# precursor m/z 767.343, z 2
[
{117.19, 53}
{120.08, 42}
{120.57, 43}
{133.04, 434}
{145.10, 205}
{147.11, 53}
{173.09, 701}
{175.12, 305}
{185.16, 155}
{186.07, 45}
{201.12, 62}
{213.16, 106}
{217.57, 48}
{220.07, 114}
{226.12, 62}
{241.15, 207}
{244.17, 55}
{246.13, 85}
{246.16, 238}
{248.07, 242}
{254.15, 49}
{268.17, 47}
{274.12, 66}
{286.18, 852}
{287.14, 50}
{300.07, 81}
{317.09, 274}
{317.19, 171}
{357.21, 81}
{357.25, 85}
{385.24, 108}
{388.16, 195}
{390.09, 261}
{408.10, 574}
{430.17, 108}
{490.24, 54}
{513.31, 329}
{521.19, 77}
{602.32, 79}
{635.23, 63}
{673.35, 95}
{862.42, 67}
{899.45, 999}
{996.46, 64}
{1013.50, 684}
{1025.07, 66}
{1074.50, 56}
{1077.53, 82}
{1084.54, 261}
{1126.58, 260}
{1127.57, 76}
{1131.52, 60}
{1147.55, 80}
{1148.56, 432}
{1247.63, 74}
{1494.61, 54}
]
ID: C(+57.02)SC(+57.02)INPEAENIAR [0.99]
Chemical formula: C60H100N20O23S2 | Monoisotopic mass: 1532.6712 Da | Intensity explained: 47% | Cleavages seen: 8 of 12 | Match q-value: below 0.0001 | Measured neutral mass: 1532.671 Da
Fragment assignments:
[
{117.19, 53} "?"
{120.08, 42} "?"
{120.57, 43} "?"
{133.04, 434} "a_1"
{145.10, 205} "?"
{147.11, 53} "?"
{173.09, 701} "?"
{175.12, 305} "y_1"
{185.16, 155} "?"
{186.07, 45} "?"
{201.12, 62} "?"
{213.16, 106} "?"
{217.57, 48} "?"
{220.07, 114} "a_2"
{226.12, 62} "?"
{241.15, 207} "?"
{244.17, 55} "?"
{246.13, 85} "int(C(+57.02)I-CO)"
{246.16, 238} "y_2"
{248.07, 242} "b_2"
{254.15, 49} "?"
{268.17, 47} "?"
{274.12, 66} "int(C(+57.02)I)"
{286.18, 852} "?"
{287.14, 50} "?"
{300.07, 81} "?"
{317.09, 274} "?"
{317.19, 171} "?"
{357.21, 81} "?"
{357.25, 85} "?"
{385.24, 108} "?"
{388.16, 195} "int(C(+57.02)IN)"
{390.09, 261} "b_3-H2O"
{408.10, 574} "b_3"
{430.17, 108} "?"
{490.24, 54} "?"
{513.31, 329} "?"
{521.19, 77} "b_4"
{602.32, 79} "y_5"
{635.23, 63} "b_5"
{673.35, 95} "y_6"
{862.42, 67} "?"
{899.45, 999} "y_8"
{996.46, 64} "y_9-NH3"
{1013.50, 684} "y_9"
{1025.07, 66} "?"
{1074.50, 56} "?"
{1077.53, 82} "?"
{1084.54, 261} "?"
{1126.58, 260} "y_10"
{1127.57, 76} "?"
{1131.52, 60} "?"
{1147.55, 80} "?"
{1148.56, 432} "?"
{1247.63, 74} "?"
{1494.61, 54} "?"
]

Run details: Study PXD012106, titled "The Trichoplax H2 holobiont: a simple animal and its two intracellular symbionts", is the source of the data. Origin (species): Trichoplax sp. H2. Recorded for this sample: material: whole animals. For digestion, trypsin was used. Instrument = Q Exactive; fragmentation = HCD.